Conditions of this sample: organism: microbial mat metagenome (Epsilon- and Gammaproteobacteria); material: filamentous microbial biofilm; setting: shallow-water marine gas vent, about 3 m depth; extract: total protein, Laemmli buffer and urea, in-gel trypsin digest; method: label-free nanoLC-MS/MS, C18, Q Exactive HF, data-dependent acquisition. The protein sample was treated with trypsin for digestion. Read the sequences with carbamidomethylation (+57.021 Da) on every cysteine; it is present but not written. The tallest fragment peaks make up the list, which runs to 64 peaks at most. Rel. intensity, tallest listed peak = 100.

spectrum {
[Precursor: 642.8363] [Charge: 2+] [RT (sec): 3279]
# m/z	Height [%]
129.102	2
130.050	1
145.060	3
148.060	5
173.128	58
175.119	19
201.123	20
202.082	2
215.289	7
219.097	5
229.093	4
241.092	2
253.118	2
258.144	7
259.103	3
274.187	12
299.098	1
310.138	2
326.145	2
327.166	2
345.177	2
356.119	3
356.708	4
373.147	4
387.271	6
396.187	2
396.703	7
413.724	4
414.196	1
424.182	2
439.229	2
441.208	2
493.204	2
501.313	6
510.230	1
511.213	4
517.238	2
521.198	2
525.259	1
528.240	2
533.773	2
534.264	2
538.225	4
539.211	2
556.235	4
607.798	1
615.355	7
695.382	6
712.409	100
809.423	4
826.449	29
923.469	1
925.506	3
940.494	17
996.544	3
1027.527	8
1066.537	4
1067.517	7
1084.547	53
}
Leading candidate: SLGSNNPNNLVR
Estimated confidence: 80%
Could also be: SIGSNNPNNLVR (confidence 20%)
Neutral mass: 1283.658 Da
Matched peaks (best match): int GS at 145.060 | a2 at 173.128 | y1 at 175.119 | b2 at 201.123 | int SN at 202.082 | int NN at 229.093 | int GSN-H2O at 241.092 | b3 at 258.144 | int GSN at 259.103 | y2 at 274.187 | int NNP at 326.145 | b4-H2O at 327.166 | b4 at 345.177 | y6++ at 356.708 | int GSNN at 373.147 | y3 at 387.271 | int PNNL at 439.229 | b5-H2O at 441.208 | y4 at 501.313 | y10-H2O++ at 533.773 | y10-NH3++ at 534.264 | b6-NH3 at 556.235 | y5 at 615.355 | y6-NH3 at 695.382 | y6 at 712.409 | y7-NH3 at 809.423 | y7 at 826.449 | y8-NH3 at 923.469 | y8 at 940.494 | y9 at 1027.527 | y10-H2O at 1066.537 | y10-NH3 at 1067.517 | y10 at 1084.547